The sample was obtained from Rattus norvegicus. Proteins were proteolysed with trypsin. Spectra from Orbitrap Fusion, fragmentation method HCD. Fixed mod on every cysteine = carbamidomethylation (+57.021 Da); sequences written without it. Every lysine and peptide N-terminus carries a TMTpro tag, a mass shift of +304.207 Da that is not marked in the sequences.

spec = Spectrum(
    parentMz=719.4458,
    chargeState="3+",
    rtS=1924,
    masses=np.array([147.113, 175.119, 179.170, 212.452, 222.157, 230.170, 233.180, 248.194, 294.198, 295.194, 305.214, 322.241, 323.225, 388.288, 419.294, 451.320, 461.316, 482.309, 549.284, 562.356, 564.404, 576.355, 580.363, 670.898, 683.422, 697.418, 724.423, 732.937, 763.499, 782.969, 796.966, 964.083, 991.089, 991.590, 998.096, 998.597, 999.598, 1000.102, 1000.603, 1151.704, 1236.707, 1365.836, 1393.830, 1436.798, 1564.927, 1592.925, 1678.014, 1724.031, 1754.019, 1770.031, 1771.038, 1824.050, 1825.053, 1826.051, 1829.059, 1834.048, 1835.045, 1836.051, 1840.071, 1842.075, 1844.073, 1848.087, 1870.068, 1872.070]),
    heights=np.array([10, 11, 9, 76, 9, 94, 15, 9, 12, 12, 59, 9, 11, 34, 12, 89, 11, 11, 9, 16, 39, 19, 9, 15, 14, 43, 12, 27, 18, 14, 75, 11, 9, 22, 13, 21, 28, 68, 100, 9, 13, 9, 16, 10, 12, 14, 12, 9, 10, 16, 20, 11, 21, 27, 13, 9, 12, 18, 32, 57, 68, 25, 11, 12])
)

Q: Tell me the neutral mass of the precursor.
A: Multiplying (m/z − 1.00728) by 3 gives a neutral mass of 2155.316 Da.

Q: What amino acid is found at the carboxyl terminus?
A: K (lysine).

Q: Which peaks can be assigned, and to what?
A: [(451.320, "y1"), (564.404, "y2"), (763.499, "y4"), (461.316, "b1"), (1151.704, "b4"), (576.355, "b4 2+"), (1393.830, "b6"), (697.418, "b6 2+"), (732.937, "b7 2+"), (1592.925, "b8"), (796.966, "b8 2+"), (1678.014, "y9-H2O"), (724.423, "b7-NH3 2+"), (1365.836, "a6"), (1564.927, "a8"), (305.214, "cleaved tag")]

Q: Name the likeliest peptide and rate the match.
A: RKEEIEAQIK [very high, 99%]

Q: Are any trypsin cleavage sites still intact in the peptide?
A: 2, C-terminal to R1 and K2.

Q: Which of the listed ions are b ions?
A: b1, b4, b6, b7 and b8.